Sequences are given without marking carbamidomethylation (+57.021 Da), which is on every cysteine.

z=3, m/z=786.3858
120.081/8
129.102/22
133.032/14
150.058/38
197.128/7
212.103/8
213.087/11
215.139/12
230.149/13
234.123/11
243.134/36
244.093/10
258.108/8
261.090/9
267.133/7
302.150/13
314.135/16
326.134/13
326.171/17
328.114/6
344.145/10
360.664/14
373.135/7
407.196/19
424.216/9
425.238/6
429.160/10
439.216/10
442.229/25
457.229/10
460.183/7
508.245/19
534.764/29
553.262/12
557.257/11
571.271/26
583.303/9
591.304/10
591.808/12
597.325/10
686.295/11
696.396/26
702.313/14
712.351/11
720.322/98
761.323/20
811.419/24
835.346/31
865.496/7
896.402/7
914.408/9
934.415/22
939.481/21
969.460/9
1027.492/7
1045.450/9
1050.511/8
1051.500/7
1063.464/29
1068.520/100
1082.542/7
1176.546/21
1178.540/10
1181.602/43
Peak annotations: 150.058 y1 +M, 407.196 y3 +KE, 508.245 y4 +T, 720.322 y6 +PD, 360.664 y6++, 835.346 y7 +D, 934.415 y8 +V, 1063.464 y9 +E, 1176.546 y10 +I, 197.128 b2 +VP, 326.171 b3 +E, 425.238 b4 +V, 583.303 b6 +SA, 696.396 b7 +L, 811.419 b8 +D, 939.481 b9 +Q, 1068.520 b10 +E, 1181.602 b11 +I, 261.090 y2-H2O, 702.313 y6-H2O, 1045.450 y9-H2O, 1050.511 b10-H2O, 1051.500 b10-NH3, 213.087 int(DP), 215.139 int(EI-CO), 230.149 int(TK), 243.134 int(EI), 244.093 int(DQ), 258.108 int(QE), 314.135 int(PDT), 326.134 int(EVD-H2O), 328.114 int(DPD), 344.145 int(EVD), 373.135 int(DQE), 429.160 int(DPDT), 442.229 int(PDTK), 457.229 int(IEVD), 571.271 int(PDTKE), 597.325 int(PEVSAL)
Interpretation: VPEVSALDQEIIEVDPDTKEM (high, 99%)
Mods: none | Molecular formula: C101H165N23O39S | Theoretical neutral mass: 2356.1356 Da | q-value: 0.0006 | Taxon: Homo sapiens | Observed mass: 2356.136 Da

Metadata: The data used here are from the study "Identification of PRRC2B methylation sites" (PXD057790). Sampled organism(s): Homo sapiens. Conditions of this sample: strain: HEK 293T; extract: chymotrypsin digest. The peptides result from digestion with chymotrypsin. Fragmentation by HCD; spectra measured on Q Exactive.